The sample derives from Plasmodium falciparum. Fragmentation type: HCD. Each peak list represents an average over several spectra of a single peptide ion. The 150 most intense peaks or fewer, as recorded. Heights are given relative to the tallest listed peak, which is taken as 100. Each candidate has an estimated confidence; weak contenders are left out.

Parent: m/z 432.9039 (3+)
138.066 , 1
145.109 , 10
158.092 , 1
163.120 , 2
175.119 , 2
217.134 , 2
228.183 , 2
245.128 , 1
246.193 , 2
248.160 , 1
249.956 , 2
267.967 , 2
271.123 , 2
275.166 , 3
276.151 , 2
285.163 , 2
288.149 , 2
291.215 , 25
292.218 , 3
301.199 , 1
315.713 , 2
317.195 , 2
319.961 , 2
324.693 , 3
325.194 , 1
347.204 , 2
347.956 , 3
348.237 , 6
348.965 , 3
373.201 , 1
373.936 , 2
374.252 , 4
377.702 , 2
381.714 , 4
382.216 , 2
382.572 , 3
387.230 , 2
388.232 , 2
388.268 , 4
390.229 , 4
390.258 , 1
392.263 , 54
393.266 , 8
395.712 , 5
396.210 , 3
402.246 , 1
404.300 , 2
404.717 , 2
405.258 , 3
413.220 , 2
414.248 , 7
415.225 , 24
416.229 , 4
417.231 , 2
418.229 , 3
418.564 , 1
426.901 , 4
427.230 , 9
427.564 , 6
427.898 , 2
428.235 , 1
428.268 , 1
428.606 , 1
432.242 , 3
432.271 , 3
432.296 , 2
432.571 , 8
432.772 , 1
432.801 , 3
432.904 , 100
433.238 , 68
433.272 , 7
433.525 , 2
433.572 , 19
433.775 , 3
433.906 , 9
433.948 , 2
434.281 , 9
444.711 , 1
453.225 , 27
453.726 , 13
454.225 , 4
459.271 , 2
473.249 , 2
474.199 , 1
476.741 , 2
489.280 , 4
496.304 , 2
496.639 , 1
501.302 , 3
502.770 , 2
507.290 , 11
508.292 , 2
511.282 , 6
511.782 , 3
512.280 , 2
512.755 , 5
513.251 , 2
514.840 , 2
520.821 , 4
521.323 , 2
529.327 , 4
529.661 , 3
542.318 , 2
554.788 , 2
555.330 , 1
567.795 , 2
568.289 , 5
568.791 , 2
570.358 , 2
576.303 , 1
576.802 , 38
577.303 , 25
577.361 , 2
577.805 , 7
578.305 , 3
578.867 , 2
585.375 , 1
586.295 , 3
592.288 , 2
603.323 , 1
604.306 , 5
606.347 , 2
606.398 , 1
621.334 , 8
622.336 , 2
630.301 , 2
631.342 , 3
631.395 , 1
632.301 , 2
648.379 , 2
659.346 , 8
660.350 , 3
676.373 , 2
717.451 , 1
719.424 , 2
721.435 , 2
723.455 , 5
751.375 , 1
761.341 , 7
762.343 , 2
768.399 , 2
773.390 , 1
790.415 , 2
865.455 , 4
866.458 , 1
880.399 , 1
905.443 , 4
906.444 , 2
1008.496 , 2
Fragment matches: 291.215: y1 +K[+144.1021] | 392.263: y2 +T | 507.290: y3 +D | 621.334: y4 +N | 768.399: y5 +F | 865.455: y6 +P | 511.282: y7^2+ +R | 276.151: b1 +[+144.1021]-M | 676.373: b4 +RPF | 790.415: b5 +N | 395.712: b5^2+ | 905.443: b6 +D | 453.225: b6^2+ | 374.252: y2-18 | 489.280: y3-18 | 603.323: y4-18 | 604.306: y4-17 | 751.375: y5-17 | 502.770: y7-17^2+ | 415.225: b2-17 | 659.346: b4-17 | 773.390: b5-17 | 444.711: b6-17^2+ | 648.379: a4 | 426.901: precursor-18^3+ | 427.230: precursor-17^3+ | 432.904: precursor^3+ | 217.134: int PF-28 | 245.128: int PF | 474.199: int PFND | 145.109: intact tag | 292.218: y1 iso1 | 393.266: y2 iso1 | 396.210: b5^2+ iso1 | 416.229: b2-17 iso1 | 427.564: precursor-17^3+ iso1 | 427.898: precursor-17^3+ iso2 | 428.235: precursor-17^3+ iso3 | 433.238: precursor^3+ iso1 | 433.572: precursor^3+ iso2 | 433.906: precursor^3+ iso3 | 453.726: b6^2+ iso1 | 454.225: b6^2+ iso2 | 508.292: y3 iso1 | 511.782: y7^2+ iso1 | 512.280: y7^2+ iso2 | 622.336: y4 iso1 | 660.350: b4-17 iso1 | 866.458: y6 iso1 | 906.444: b6 iso1
Best hit: [+144.1021]-MRPFNDTK[+144.1021]
Conf.: 99%
PTMs: an iTRAQ 4-plex tag on the N-terminus and an iTRAQ 4-plex tag on K8
Elemental formula: C51[13C]6H93N15[15N]2O15S
Calculated mass: 1295.6900 Da
Explained intensity: 61%
Backbone bonds with an ion: 7 of 7
Order not fixed by the main ion series: none